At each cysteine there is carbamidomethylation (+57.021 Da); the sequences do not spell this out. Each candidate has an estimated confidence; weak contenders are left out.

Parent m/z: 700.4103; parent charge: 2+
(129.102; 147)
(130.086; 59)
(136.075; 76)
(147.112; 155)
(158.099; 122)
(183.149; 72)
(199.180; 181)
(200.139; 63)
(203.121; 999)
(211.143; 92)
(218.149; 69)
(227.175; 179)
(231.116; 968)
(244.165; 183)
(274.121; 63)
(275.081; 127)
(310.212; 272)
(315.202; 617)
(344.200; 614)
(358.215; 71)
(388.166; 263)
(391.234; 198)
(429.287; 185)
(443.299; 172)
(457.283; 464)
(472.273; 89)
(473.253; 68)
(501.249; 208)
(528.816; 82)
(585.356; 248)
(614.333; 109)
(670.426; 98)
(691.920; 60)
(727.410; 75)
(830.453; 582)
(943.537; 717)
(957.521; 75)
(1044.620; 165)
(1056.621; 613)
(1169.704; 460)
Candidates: {"MVILLCNLKPAK": 0.99}
Modifications: only the fixed ones; Molecular formula: C63H114N16O15S2; Calculated mass: 1398.8091 Da; Matched intensity: 84%; Cleavages seen: 9 of 11; Organism: Homo sapiens; Observed mass: 1398.806 Da; Order taken from the database: M1-V2, N7-L8
Ions assigned:
- y1-18, 129.10
- y1-17, 130.09
- y1, 147.11
- internal IL-28, 199.18
- y2-18, 200.14
- a2, 203.12
- y2, 218.15
- internal IL, 227.18
- b2, 231.12
- internal LC, 274.12
- internal CN, 275.08
- y3, 315.20
- b3, 344.20
- internal LCN, 388.17
- a4, 429.29
- y4, 443.30
- b4, 457.28
- y8(2+), 472.27
- internal LLCN, 501.25
- y9(2+), 528.82
- y10(2+), 585.36
- y6, 670.43
- y7, 830.45
- y8, 943.54
- b8, 957.52
- y9, 1056.62
- y10, 1169.70

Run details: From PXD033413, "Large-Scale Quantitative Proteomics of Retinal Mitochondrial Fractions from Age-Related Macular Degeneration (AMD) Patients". Source organism: Homo sapiens. Recorded for this sample: material: retinal pigment epithelium, organelle-enriched fraction; clinical group: no AMD (Minnesota Grading System stage 1). The proteins were cleaved with trypsin. The instrument was Orbitrap Fusion Lumos.